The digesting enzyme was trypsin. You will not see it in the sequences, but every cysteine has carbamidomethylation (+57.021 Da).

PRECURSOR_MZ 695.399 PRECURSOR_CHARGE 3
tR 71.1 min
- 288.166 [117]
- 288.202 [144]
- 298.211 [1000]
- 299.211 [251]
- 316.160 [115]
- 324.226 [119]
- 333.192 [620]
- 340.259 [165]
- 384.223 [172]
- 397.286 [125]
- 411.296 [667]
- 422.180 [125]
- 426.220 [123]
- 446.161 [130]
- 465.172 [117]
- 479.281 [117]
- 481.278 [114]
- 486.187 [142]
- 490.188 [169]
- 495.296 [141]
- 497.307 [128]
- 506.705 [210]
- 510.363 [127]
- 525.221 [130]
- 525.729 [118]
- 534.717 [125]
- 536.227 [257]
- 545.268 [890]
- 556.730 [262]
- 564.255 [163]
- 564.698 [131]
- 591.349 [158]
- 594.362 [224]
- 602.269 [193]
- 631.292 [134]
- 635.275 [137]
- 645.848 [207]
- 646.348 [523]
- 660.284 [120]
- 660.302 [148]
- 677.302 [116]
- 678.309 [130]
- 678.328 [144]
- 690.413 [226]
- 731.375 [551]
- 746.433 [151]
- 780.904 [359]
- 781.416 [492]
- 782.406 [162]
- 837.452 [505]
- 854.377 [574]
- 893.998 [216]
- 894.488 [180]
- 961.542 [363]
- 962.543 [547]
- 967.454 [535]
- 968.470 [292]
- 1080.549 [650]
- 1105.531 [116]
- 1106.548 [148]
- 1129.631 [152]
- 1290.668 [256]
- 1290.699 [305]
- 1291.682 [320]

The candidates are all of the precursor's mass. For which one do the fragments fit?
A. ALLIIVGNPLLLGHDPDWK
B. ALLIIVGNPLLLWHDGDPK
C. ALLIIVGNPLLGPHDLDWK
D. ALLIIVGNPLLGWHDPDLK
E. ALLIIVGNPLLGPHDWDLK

Candidate A. In terms of matched b and y ions, the counts are 14 for A, 11 for B, 11 for C, 10 for D and 10 for E.

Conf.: 0.99
Peak labels: 333.192 (y2); 545.268 (y4); 660.302 (y5); 854.377 (y7); 967.454 (y8); 1080.549 (y9); 1290.699 (y11); 645.848 (y11^2); 731.375 (y13^2); 780.904 (y14^2); 837.452 (y15^2); 893.998 (y16^2); 298.211 (b3); 411.296 (b4); 316.160 (y2-17); 324.226 (internal PLL); 340.259 (internal LLI); 384.223 (internal IVGN); 465.172 (internal HDPD)